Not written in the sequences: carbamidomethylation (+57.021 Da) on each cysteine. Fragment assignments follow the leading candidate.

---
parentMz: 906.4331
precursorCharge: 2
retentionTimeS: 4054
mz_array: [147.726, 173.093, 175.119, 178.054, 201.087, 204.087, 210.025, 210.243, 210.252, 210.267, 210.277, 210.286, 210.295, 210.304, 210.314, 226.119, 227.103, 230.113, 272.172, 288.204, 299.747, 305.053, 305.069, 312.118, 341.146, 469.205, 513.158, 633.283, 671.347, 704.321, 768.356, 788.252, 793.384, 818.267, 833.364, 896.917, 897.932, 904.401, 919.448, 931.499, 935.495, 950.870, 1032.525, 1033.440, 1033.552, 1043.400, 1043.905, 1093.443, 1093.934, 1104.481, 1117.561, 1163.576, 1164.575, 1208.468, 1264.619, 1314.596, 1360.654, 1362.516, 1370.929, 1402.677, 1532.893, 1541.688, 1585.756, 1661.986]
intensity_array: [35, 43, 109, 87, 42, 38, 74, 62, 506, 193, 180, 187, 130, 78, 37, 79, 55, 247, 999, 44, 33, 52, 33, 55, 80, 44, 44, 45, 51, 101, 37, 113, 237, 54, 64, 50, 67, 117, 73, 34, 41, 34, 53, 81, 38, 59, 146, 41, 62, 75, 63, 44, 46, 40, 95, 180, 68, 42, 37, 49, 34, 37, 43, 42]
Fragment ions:
175.119,y1
227.103,b2
272.172,y2
341.146,internal PQD
469.205,internal PQDQ
671.347,y6
793.384,y14++
931.499,y8
1117.561,y10
1360.654,y12
1585.756,y14
What it could be:
* PEPQDQGELFQGVDPR (85%)
Modifications: none | Calculated monoisotopic mass: 1810.8486 Da | Precursor mass error: +1.7 ppm | Intensity explained: 29% | Cleavages seen: 7 of 15 | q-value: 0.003 | Order not fixed by the main ion series: P1-E2, P3-Q4, D5-Q6, G7-E8, L9-F10, Q11-D14

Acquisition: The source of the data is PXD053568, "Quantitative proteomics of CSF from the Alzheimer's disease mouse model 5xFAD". Species of origin: Mus musculus. Sample details: material: cerebrospinal fluid. Enzyme: trypsin. Fragmentation: HCD; instrument: Q Exactive HF.